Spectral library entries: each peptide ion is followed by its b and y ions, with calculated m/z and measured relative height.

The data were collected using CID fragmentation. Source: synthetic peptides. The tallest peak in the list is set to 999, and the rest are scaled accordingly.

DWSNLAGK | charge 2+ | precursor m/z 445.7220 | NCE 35
```
#1 147.113  5 y1
#2 204.134  59 y2
#3 251.653  1 y5(2+)
#4 275.171  73 y3
#5 295.169  1 y6(2+)
#6 302.114  403 b2
#7 388.208  44 y7(2+)
#8 388.255  44 y4
#9 389.146  35 b3
#10 502.298  65 y5
#11 503.188  23 b4
#12 589.330  999 y6
#13 616.273  29 b5
#14 687.310  55 b6
#15 744.331  15 b7
#16 775.410  1 y7
```

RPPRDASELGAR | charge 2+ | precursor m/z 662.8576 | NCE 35
```
#1 246.156  3 y2
#2 254.161  61 b2
#3 303.178  5 y3
#4 351.214  9 b3
#5 352.190  8 y7(2+)
#6 390.709  1 b7(2+)
#7 416.262  197 y4
#8 455.230  15 b8(2+)
#9 487.754  11 y9(2+)
#10 507.315  96 b4
#11 511.773  13 b9(2+)
#12 536.281  20 y10(2+)
#13 540.283  15 b10(2+)
#14 545.304  84 y5
#15 575.802  132 b11(2+)
#16 584.807  999 y11(2+)
#17 622.342  224 b5
#18 693.379  14 b6
#19 703.373  367 y7
#20 780.411  23 b7
#21 818.400  187 y8
#22 909.454  74 b8
#23 974.501  2 y9
#24 1022.538  5 b9
#25 1071.554  57 y10
#26 1079.559  8 b10
#27 1150.596  85 b11
#28 1168.607  72 y11
```

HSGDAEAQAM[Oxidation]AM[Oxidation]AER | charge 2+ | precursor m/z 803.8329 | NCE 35
```
#1 225.098  17 b2
#2 282.120  11 b3
#3 304.162  15 y2
#4 375.199  59 y3
#5 397.147  190 b4
#6 406.175  1 y7(2+)
#7 434.183  1 b9(2+)
#8 468.184  67 b5
#9 470.205  3 y8(2+)
#10 505.723  2 y9(2+)
#11 507.701  1 b10(2+)
#12 522.234  41 y4
#13 543.219  8 b11(2+)
#14 570.245  4 y10(2+)
#15 593.271  92 y5
#16 597.226  239 b6
#17 605.763  5 y11(2+)
#18 616.737  7 b12(2+)
#19 652.256  4 b13(2+)
#20 663.277  4 y12(2+)
#21 668.263  147 b7
#22 691.787  10 y13(2+)
#23 716.777  4 b14(2+)
#24 735.303  75 y14(2+)
#25 740.307  999 y6
#26 796.322  85 b8
#27 811.344  112 y7
#28 867.359  115 b9
#29 939.402  180 y8
#30 1010.439  325 y9
#31 1014.395  59 b10
#32 1085.432  41 b11
#33 1139.482  114 y10
#34 1210.519  238 y11
#35 1232.467  34 b12
#36 1303.504  20 b13
#37 1325.546  39 y12
#38 1382.568  272 y13
#39 1432.547  60 b14
#40 1469.599  76 y14
```

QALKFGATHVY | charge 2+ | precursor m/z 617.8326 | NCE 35
```
#1 182.081  26 y1
#2 200.103  24 b2
#3 281.150  84 y2
#4 313.187  88 b3
#5 323.190  1 b6(2+)
#6 324.161  2 y6(2+)
#7 409.232  11 b8(2+)
#8 418.208  71 y3
#9 441.282  19 b4
#10 461.743  36 y8(2+)
#11 477.761  355 b9(2+)
#12 518.285  816 y9(2+)
#13 519.256  999 y4
#14 527.296  503 b10(2+)
#15 588.350  20 b5
#16 590.293  40 y5
#17 645.372  11 b6
#18 647.315  139 y6
#19 716.409  32 b7
#20 794.383  264 y7
#21 817.457  42 b8
#22 922.478  122 y8
#23 954.516  74 b9
#24 1035.562  104 y9
#25 1053.584  4 b10
#26 1106.599  7 y10
```

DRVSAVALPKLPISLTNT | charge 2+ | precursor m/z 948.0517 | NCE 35
```
#1 272.135  3 b2
#2 335.156  4 y3
#3 371.204  6 b3
#4 448.240  4 y4
#5 455.261  1 b9(2+)
#6 458.236  7 b4
#7 519.309  4 b10(2+)
#8 529.273  24 b5
#9 535.272  13 y5
#10 542.324  2 y10(2+)
#11 575.851  8 b11(2+)
#12 624.377  8 b12(2+)
#13 628.341  96 b6
#14 634.385  2 y12(2+)
#15 648.356  4 y6
#16 680.919  10 b13(2+)
#17 699.378  181 b7
#18 719.437  6 y14(2+)
#19 724.435  9 b14(2+)
#20 745.409  254 y7
#21 762.953  2 y15(2+)
#22 780.977  21 b15(2+)
#23 812.462  999 b8
#24 812.488  999 y16(2+)
#25 831.501  25 b16(2+)
#26 858.493  71 y8
#27 888.523  169 b17(2+)
#28 890.538  304 y17(2+)
#29 909.515  29 b9
#30 986.588  15 y9
#31 1037.610  166 b10
#32 1083.641  461 y10
#33 1150.694  490 b11
#34 1196.725  48 y11
#35 1247.747  6 b12
#36 1267.762  37 y12
#37 1360.831  61 b13
#38 1366.830  14 y13
#39 1437.868  5 y14
#40 1447.863  8 b14
#41 1524.900  6 y15
#42 1560.947  7 b15
#43 1623.968  6 y16
#44 1661.995  1 b16
```

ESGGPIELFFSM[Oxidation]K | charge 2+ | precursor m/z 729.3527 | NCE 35
```
#1 217.082  6 b2
#2 274.103  2 b3
#3 294.148  37 y2
#4 331.125  20 b4
#5 381.180  311 y3
#6 428.178  2 b5
#7 459.225  12 y7(2+)
#8 528.249  474 y4
#9 541.262  64 b6
#10 564.294  285 y9(2+)
#11 592.805  70 y10(2+)
#12 621.315  136 y11(2+)
#13 664.831  45 y12(2+)
#14 670.304  85 b7
#15 675.317  571 y5
#16 783.388  85 b8
#17 788.401  624 y6
#18 917.444  999 y7
#19 930.457  92 b9
#20 1030.528  34 y8
#21 1077.525  93 b10
#22 1127.581  164 y9
#23 1164.557  13 b11
#24 1184.602  32 y10
#25 1241.623  64 y11
#26 1311.593  22 b12
#27 1328.656  1 y12
```

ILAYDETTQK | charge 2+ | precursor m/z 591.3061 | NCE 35
```
#1 227.175  252 b2
#2 275.171  9 y2
#3 298.213  102 b3
#4 361.172  78 y6(2+)
#5 376.219  34 y3
#6 442.703  7 y7(2+)
#7 461.276  46 b4
#8 477.267  38 y4
#9 478.222  56 y8(2+)
#10 534.764  35 y9(2+)
#11 576.303  52 b5
#12 606.309  51 y5
#13 705.345  17 b6
#14 721.336  180 y6
#15 806.393  16 b7
#16 884.400  291 y7
#17 907.441  4 b8
#18 955.437  999 y8
#19 1035.499  41 b9
#20 1068.521  47 y9
```

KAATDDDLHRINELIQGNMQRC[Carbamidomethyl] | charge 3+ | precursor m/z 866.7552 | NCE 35
```
#1 271.176  21 b3
#2 335.150  54 y2
#3 359.156  22 b7(2+)
#4 372.224  19 b4
#5 383.160  35 y6(2+)
#6 447.189  47 y7(2+)
#7 463.208  82 y3
#8 484.228  33 b9(2+)
#9 487.251  100 b5
#10 560.273  45 y9(2+)
#11 562.278  63 b10(2+)
#12 594.249  87 y4
#13 602.278  137 b6
#14 618.820  117 b11(2+)
#15 675.842  141 b12(2+)
#16 708.292  116 y5
#17 717.305  278 b7
#18 738.358  104 y12(2+)
#19 765.313  700 y6
#20 796.905  327 b14(2+)
#21 816.409  352 y13(2+)
#22 830.389  449 b8
#23 853.447  387 b15(2+)
#24 884.938  197 y14(2+)
#25 893.372  499 y7
#26 917.476  287 b16(2+)
#27 941.480  953 y15(2+)
#28 945.987  84 b17(2+)
#29 967.448  144 b9
#30 998.994  611 y16(2+)
#31 1006.456  311 y8
#32 1056.507  667 y17(2+)
#33 1068.529  120 b19(2+)
#34 1114.021  241 y18(2+)
#35 1119.540  214 y9
#36 1123.549  63 b10
#37 1132.558  138 b20(2+)
#38 1164.545  712 y19(2+)
#39 1200.063  999 y20(2+)
#40 1210.609  469 b21(2+)
#41 1235.582  905 y21(2+)
#42 1236.633  336 b11
#43 1248.582  72 y10
#44 1350.676  18 b12
#45 1362.625  98 y11
#46 1475.709  68 y12
#47 1479.719  16 b13
#48 1592.803  8 b14
#49 1768.869  5 y14
#50 1833.945  3 b16
```

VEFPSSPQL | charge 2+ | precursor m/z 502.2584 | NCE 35
```
#1 229.118  244 b2
#2 260.160  32 y2
#3 357.213  740 y3
#4 376.187  708 b3
#5 444.245  208 y4
#6 473.239  207 b4
#7 531.277  114 y5
#8 560.271  106 b5
#9 628.330  999 y6
#10 647.304  671 b6
#11 744.356  48 b7
#12 775.398  131 y7
#13 872.415  406 b8
#14 904.441  3 y8
```

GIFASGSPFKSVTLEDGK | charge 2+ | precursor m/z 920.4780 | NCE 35
```
#1 318.181  64 b3
#2 319.161  138 y3
#3 389.218  34 b4
#4 448.204  200 y4
#5 476.250  53 b5
#6 533.272  19 b6
#7 540.280  7 b11(2+)
#8 561.288  165 y5
#9 562.303  44 y10(2+)
#10 610.830  41 y11(2+)
#11 620.304  65 b7
#12 640.338  12 b13(2+)
#13 654.346  32 y12(2+)
#14 662.336  343 y6
#15 682.856  93 y13(2+)
#16 696.880  1 b14(2+)
#17 717.357  64 b8
#18 726.372  282 y14(2+)
#19 761.891  247 y15(2+)
#20 818.914  6 b16(2+)
#21 835.425  681 y16(2+)
#22 847.425  51 b17(2+)
#23 848.436  350 y8
#24 864.425  36 b9
#25 891.967  37 y17(2+)
#26 976.531  116 y9
#27 992.520  74 b10
#28 1079.552  75 b11
#29 1123.599  59 y10
#30 1178.620  288 b12
#31 1220.652  999 y11
#32 1279.668  156 b13
#33 1307.684  213 y12
#34 1364.706  357 y13
#35 1392.752  221 b14
#36 1451.738  299 y14
#37 1521.795  251 b15
#38 1522.775  259 y15
#39 1636.822  541 b16
#40 1669.843  17 y16
#41 1693.843  59 b17
```